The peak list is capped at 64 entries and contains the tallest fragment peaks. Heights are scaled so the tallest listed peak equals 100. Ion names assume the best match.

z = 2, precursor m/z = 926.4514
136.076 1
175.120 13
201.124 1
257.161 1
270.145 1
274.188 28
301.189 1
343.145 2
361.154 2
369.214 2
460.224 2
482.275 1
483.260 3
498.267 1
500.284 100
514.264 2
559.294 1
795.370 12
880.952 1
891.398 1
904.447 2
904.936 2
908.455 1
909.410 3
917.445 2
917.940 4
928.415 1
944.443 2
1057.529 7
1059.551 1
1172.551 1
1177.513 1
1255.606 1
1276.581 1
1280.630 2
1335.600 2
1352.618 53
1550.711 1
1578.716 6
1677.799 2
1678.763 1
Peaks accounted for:
175.12,y1
201.12,b2
257.16,y2-NH3
274.19,y2
343.15,b3-H2O
361.15,b3
460.22,b4
482.28,y4-H2O
483.26,y4-NH3
500.28,y4
559.29,b5
795.37,b7
908.46,b8
917.45,precursor-H2O++
917.94,precursor-NH3++
944.44,y8
1057.53,y9
1177.51,y10-NH3
1276.58,y11-NH3
1335.60,b12-NH3
1352.62,b12
1550.71,a14
1578.72,b14
Candidate: VTC(cam)VVVDISQNDPEVR and a sodium ion in place of a proton (+21.982 Da), position not fixed by the fragments
How sure: probable
Observed mass: 1850.888 Da

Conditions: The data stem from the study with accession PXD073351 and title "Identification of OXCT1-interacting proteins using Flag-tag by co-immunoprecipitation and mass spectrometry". Sampled organism(s): Homo sapiens. Experimental condition: strain: Huh7; material: cells; extract: Flag immunoprecipitate, in-gel trypsin digest. Protease: trypsin. Spectra from Q Exactive HF-X, fragmentation method HCD.